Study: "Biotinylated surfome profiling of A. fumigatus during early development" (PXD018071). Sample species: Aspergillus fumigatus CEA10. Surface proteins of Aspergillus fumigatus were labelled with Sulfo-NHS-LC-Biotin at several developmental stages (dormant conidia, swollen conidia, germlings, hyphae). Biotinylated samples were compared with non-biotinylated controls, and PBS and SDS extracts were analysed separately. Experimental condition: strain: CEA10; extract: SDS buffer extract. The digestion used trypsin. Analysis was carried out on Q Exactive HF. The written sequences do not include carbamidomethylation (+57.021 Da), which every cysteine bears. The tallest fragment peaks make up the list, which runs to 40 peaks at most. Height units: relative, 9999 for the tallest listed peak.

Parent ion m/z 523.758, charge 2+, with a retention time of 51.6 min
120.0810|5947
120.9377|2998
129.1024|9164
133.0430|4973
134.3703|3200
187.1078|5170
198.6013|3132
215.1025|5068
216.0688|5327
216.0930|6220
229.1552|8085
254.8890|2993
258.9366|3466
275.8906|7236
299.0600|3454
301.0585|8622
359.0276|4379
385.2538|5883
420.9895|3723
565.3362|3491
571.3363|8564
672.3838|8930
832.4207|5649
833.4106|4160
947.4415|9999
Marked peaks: y2 = 229.1552 | y3 = 385.2538 | y4 = 571.3363 | y5 = 672.3838 | y6 = 832.4207 | y7 = 947.4415 | b2 = 215.1025 | a2 = 187.1078 | imm(C(cam)) = 133.0430
Peptide matches:
  VDCTWRPL (99%)
Mods: only the fixed ones
Calculated mass: 1045.5015 Da
Matched intensity: 45%
Cleavages seen: 6 of 7
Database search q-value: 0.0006
Source protein: Uncharacterized protein (KXV57_000753, A0A229XM45)
Residues whose order the peaks leave open: P7-L8